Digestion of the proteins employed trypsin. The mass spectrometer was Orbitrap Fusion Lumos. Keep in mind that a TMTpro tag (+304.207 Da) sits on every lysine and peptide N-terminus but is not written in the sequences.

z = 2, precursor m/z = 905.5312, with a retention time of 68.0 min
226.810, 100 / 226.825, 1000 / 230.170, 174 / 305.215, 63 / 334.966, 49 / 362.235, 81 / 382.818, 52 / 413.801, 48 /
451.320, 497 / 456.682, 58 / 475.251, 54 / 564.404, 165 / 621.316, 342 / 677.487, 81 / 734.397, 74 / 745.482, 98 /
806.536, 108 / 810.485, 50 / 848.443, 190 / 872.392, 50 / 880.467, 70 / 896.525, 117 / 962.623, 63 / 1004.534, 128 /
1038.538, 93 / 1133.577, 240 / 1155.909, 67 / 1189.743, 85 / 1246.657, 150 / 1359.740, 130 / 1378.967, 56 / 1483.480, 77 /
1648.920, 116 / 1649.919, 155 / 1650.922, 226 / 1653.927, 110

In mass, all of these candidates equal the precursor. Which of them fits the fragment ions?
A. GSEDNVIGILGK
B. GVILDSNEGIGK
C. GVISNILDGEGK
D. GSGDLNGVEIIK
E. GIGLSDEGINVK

D, sequence GSGDLNGVEIIK. Tally of matched b and y ions: 3 for A, 3 for B, 3 for C, 14 for D and 3 for E.

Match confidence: secure, 99%
Peak assignments:
  305.215 intact tag
  362.235 b1
  451.320 y1
  564.404 y2
  621.316 b4
  677.487 y3
  734.397 b5
  806.536 y4
  848.443 b6
  896.525 precursor-H2O++
  962.623 y6
  1004.534 b8
  1133.577 b9
  1189.743 y8
  1246.657 b10
  1359.740 b11